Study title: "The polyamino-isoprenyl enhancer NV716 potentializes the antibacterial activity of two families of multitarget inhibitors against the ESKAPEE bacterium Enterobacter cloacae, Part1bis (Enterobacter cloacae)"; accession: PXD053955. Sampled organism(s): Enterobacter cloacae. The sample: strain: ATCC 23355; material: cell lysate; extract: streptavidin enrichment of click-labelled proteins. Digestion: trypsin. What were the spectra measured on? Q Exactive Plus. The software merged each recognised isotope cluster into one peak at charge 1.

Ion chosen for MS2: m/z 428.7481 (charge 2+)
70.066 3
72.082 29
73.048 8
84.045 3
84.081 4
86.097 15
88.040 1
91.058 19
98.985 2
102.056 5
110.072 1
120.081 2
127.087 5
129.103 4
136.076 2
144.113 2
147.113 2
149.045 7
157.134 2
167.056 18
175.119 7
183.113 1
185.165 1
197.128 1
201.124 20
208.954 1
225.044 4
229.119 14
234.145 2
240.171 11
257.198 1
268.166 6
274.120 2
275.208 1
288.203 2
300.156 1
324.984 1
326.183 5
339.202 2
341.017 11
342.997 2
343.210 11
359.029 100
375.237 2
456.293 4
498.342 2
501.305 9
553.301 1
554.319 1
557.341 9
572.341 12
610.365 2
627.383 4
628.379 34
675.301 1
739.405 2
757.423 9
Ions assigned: 70.07 [imm P]; 72.08 [imm V]; 84.05 [imm E-18]; 86.10 [imm L/I]; 102.06 [imm E]; 175.12 [y1]; 201.12 [a2]; 229.12 [b2]; 300.16 [b3]; 326.18 [y3-17]; 343.21 [y3]; 456.29 [y4]; 557.34 [y5]; 610.37 [y6-18]; 628.38 [y6]; 739.41 [y7-18]; 757.42 [y7]
Putative peptide: VEATLPAR
Confidence in the match: 99%
Modifications: none
Mass error: +0.3 ppm
Intensity explained: 40%
Cleavages seen: 6 of 7
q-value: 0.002